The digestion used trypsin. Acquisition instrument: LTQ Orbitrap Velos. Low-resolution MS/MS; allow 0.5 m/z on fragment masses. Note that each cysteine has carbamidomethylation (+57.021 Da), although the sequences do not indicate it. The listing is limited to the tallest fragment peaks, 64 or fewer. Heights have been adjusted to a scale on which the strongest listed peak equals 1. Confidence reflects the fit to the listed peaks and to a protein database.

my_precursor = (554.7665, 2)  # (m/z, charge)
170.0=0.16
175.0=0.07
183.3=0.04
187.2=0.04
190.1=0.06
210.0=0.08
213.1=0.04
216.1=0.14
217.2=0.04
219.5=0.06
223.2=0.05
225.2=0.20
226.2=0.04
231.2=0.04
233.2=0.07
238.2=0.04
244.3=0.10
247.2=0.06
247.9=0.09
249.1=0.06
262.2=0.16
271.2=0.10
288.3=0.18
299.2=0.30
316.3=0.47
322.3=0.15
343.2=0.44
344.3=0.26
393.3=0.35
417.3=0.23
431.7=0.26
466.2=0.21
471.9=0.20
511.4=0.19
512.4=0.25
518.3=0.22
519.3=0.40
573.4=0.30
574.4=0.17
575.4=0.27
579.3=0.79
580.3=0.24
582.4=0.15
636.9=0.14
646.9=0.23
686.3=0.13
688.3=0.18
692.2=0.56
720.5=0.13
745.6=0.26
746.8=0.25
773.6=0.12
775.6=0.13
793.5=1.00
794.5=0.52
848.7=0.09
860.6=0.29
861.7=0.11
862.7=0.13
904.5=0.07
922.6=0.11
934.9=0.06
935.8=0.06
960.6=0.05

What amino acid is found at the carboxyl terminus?
Arginine (R)

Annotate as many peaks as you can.
262.2: y2 | 393.3: y3 | 579.3: y4 | 692.2: y5 | 793.5: y6 | 922.6: y7 | 316.3: b2 | 417.3: b3 | 904.5: y7-H2O | 512.4: b4-H2O | 288.3: a2 | 580.3: y4 M+1 | 794.5: y6 M+1

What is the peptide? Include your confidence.
WETIWMSR
Estimated probability: 99%

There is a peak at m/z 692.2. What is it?
m/z 692.2 = y5; the last 5 residues (IWMSR), charge 1+.

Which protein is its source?
Intraflagellar transport protein 122 homolog (Ift122, E9Q9G8), residues 190 to 197.

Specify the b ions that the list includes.
b2 and b3.